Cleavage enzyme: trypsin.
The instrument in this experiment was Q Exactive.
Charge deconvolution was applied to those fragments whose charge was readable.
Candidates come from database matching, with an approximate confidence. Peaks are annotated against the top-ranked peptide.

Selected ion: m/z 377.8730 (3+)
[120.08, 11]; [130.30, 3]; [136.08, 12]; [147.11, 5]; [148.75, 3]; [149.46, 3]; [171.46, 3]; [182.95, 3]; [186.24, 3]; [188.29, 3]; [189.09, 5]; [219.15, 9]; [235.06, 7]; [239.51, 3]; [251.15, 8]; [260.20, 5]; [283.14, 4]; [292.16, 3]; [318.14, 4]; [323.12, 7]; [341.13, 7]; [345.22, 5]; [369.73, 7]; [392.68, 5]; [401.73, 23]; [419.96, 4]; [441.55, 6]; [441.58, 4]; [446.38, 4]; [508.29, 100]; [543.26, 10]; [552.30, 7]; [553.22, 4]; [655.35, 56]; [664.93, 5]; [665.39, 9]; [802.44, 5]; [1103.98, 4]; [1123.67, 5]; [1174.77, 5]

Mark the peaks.
ion	m/z
y1	147.11
y2	260.20
y4	552.30
y5	665.39
y6	802.44
y6(2+)	401.73
a2	189.09
imm Y	136.08

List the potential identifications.
SEIHIYELK
Probability: 99%

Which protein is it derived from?
Protein Ycf2 (ycf2-A, P56786), residues 912 to 920 (shared; other genes: 1).

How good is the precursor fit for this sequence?
That is an error of 0.0 ppm, since the calculated m/z is 377.8730.